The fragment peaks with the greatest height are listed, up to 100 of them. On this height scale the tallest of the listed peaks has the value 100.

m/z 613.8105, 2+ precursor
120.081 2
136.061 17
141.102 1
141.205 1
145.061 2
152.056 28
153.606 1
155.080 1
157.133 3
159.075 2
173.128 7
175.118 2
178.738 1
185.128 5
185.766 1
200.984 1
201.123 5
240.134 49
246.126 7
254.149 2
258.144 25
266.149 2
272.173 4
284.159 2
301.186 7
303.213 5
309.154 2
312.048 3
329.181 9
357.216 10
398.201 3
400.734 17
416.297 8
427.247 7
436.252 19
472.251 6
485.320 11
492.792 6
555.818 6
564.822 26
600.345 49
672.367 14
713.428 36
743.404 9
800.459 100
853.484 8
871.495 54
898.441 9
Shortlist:
1) SLQT(+79.97)ALEKTR | 0.40
2) SLQTALEKT(+79.97)R | 0.10
The doubt is over which residue is modified.
Measured neutral mass: 1225.606 Da
Matched peaks (top candidate): a2 = 173.13, y1 = 175.12, b2 = 201.12, a3 = 301.19, b3 = 329.18, y7-H3PO4^2 = 400.73, b8-H3PO4^2 = 427.25, prec-H3PO4^2 = 564.82, y7-H3PO4 = 800.46, b8-H3PO4 = 853.48, y7 = 898.44

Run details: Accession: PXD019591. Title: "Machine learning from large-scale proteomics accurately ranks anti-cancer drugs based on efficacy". The sample material stems from Homo sapiens. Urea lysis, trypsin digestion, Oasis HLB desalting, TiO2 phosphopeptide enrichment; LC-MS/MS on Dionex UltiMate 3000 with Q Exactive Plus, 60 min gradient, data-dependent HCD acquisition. Recorded for this sample: material: cancer cell line. Proteins were proteolysed with trypsin. Mass spectrometer: Q Exactive Plus.